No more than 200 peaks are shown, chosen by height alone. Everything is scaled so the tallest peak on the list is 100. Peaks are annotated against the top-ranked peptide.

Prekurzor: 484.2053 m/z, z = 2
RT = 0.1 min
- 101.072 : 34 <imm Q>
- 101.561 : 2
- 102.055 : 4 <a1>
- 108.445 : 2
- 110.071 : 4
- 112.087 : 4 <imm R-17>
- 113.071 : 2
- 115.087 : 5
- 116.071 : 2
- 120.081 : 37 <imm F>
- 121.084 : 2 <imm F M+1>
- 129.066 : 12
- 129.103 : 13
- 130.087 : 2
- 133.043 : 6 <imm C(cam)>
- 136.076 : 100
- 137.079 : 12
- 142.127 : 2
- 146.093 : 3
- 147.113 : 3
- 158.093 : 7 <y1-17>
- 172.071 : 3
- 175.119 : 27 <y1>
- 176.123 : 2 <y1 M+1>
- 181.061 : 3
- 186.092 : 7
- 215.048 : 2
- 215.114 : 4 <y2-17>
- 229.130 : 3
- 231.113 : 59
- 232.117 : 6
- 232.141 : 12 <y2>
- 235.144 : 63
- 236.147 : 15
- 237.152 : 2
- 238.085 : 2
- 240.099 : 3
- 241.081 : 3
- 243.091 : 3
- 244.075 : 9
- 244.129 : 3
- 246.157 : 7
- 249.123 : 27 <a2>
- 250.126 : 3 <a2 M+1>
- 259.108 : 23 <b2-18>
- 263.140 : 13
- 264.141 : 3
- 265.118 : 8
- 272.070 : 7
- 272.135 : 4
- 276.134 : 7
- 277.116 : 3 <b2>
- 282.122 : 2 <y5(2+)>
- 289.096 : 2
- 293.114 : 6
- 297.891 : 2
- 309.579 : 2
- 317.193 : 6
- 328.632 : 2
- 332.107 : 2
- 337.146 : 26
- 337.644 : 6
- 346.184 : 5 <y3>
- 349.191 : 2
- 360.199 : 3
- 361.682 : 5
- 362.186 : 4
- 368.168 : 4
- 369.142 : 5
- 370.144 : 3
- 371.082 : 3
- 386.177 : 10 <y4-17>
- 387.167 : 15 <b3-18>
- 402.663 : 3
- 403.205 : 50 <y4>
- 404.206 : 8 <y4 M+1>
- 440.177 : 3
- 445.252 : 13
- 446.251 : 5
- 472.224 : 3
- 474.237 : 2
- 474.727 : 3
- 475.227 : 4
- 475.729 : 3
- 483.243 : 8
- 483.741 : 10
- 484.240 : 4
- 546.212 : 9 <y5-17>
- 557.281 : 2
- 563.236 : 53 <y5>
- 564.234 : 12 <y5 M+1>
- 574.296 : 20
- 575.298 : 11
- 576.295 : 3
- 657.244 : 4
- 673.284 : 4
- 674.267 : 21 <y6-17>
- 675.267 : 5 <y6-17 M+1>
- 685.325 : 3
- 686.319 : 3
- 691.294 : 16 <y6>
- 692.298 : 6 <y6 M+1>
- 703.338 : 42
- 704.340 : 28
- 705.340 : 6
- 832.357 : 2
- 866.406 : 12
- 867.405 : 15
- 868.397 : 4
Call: EFQC(+57.02)GNGR (0.99)
Theoretical neutral mass: 966.3978 Da
Explained intensity: 37%
Bonds covered: 6 of 7
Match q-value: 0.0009
Order not fixed by the main ion series: E1-F2

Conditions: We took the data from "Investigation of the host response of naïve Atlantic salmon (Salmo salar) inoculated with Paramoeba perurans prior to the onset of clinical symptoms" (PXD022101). The analysed material came from Salmo salar. Naive Atlantic salmon were challenged with the amoeba Paramoeba perurans, the cause of amoebic gill disease, and gill and serum were sampled from unchallenged controls and at 2, 3, 4, 7, 9, 11 and 14 days post-inoculation (four fish per timepoint). Label-free proteomics compared each timepoint with naive controls to characterise the early host immune response. This deposit holds serum runs only. Experimental condition: material: blood serum. Digestion was done with trypsin. Spectra were acquired by HCD fragmentation; the instrument was Q Exactive.